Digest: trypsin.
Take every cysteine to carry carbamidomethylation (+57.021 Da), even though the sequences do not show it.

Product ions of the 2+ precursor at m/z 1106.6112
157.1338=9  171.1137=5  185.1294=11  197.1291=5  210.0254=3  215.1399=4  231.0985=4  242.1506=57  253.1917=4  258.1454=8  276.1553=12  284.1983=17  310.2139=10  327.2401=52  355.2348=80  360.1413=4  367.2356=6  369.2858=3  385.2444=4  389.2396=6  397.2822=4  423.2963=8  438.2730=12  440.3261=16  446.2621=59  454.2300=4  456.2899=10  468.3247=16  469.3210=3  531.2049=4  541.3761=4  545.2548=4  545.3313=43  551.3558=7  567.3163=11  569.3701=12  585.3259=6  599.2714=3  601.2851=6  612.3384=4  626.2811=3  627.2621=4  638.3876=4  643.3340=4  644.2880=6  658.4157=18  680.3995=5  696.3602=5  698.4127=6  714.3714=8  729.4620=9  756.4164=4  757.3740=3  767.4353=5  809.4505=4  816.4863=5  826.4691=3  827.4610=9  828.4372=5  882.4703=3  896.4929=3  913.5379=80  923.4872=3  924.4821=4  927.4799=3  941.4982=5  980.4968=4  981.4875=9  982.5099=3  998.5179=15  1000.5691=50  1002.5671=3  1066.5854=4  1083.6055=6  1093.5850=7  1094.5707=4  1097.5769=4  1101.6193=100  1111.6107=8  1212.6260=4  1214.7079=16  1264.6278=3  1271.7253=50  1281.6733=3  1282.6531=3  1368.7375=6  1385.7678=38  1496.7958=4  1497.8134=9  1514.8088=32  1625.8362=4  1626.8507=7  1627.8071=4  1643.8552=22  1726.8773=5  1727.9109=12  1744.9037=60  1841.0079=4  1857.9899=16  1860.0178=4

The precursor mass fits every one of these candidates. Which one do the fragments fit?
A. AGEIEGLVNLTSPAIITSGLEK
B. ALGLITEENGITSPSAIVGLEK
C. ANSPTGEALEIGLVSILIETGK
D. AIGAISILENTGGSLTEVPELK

Candidate B: ALGLITEENGITSPSAIVGLEK. Per candidate, the matched b and y ions number 5 for A, 26 for B, 0 for C and 4 for D.

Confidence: very strong, 99%
Annotation: 157.1338 -> a2; 171.1137 -> internal-LG; 185.1294 -> b2; 197.1291 -> internal-IT-18; 215.1399 -> internal-IT; 231.0985 -> internal-TE; 242.1506 -> b3; 258.1454 -> y2-18; 276.1553 -> y2; 284.1983 -> internal-LGL; 327.2401 -> a4; 355.2348 -> b4; 360.1413 -> internal-TEE; 385.2444 -> internal-GLIT; 389.2396 -> y3; 397.2822 -> internal-LGLI; 440.3261 -> a5; 446.2621 -> y4; 468.3247 -> b5; 541.3761 -> a6; 545.3313 -> y5; 551.3558 -> b6-18; 569.3701 -> b6; 658.4157 -> y6; 680.3995 -> b7-18; 698.4127 -> b7; 809.4505 -> b8-18; 816.4863 -> y8; 827.4610 -> b8; 913.5379 -> y9; 923.4872 -> b9-18; 941.4982 -> b9; 981.4875 -> b10-17; 998.5179 -> b10; 1000.5691 -> y10; 1083.6055 -> y11-18; 1093.5850 -> b11-18; 1094.5707 -> b11-17; 1101.6193 -> y11; 1111.6107 -> b11; 1214.7079 -> y12; 1271.7253 -> y13; 1281.6733 -> b13-18; 1282.6531 -> b13-17; 1368.7375 -> y14-17; 1385.7678 -> y14; 1496.7958 -> y15-18; 1514.8088 -> y15; 1625.8362 -> y16-18; 1626.8507 -> y16-18 iso1; 1643.8552 -> y16; 1726.8773 -> y17-18; 1744.9037 -> y17; 1857.9899 -> y18